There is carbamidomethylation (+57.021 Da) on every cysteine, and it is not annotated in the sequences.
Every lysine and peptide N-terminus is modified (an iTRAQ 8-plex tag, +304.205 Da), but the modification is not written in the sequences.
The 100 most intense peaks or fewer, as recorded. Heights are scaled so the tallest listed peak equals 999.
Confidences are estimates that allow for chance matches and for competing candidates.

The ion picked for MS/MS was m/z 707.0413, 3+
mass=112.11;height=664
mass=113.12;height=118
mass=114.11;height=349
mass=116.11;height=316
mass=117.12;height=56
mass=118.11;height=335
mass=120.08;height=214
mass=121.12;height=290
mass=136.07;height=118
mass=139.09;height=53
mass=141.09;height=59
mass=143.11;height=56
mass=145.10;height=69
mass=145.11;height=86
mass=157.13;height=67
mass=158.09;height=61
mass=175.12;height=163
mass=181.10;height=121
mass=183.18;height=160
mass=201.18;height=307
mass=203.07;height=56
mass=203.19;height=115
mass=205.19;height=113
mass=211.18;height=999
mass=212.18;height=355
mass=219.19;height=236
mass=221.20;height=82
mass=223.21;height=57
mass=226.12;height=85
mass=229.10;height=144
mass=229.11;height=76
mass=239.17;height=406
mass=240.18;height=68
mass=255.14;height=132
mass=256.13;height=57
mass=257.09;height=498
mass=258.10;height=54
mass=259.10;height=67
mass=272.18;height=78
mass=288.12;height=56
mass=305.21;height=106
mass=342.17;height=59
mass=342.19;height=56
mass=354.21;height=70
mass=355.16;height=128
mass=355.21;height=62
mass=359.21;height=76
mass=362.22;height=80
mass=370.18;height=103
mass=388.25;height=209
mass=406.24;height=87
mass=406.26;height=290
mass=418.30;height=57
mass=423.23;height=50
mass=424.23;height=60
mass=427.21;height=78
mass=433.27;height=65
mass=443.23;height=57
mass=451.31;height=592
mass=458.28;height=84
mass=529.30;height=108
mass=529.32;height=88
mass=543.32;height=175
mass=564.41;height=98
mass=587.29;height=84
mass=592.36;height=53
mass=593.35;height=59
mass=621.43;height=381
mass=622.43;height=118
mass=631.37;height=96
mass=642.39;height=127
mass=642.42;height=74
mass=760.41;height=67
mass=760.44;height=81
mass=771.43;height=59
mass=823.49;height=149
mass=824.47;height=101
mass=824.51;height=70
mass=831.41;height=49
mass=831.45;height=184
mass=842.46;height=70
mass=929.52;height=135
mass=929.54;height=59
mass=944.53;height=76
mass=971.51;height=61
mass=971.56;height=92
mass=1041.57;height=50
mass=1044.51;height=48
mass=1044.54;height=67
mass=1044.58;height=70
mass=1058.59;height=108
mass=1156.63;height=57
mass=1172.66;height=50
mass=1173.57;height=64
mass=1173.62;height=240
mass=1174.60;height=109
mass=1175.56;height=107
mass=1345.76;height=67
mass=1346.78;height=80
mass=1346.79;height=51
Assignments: reporter ion (113.12) | reporter ion (114.11) | reporter ion (116.11) | reporter ion (117.12) | reporter ion (118.11) | reporter ion (121.12) | y1-NH3 (158.09) | y1 (175.12) | y2-NH3 (255.14) | intact tag (305.21) | y3 (359.21) | b1 (406.26) | y4 (458.28) | b3 (631.37) | y6 (642.39) | b4 (760.41) | y7 (771.43) | b5 (831.45) | y9 (929.52) | b6 (944.53) | y10 (1044.54) | b8-NH3 (1173.57) | y11 (1175.56)
Putative peptide: TPQEAIMDGTEIAVSPR
How sure: 99%
Runners-up: -
Formula: C83[13C]7H151N24[15N]O31S
Monoisotopic mass: 2118.0934 Da
Intensity explained: 25%
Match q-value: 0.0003
Source protein: E3 ubiquitin-protein ligase RING1 (RING1, M3W1D9)
Precursor neutral mass: 2118.102 Da

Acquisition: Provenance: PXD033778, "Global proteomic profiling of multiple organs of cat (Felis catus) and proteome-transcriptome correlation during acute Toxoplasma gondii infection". The sample under study is from Felis catus. Recorded for this sample: time: 7 days post-infection. Digestion: trypsin. Acquired on TripleTOF 5600.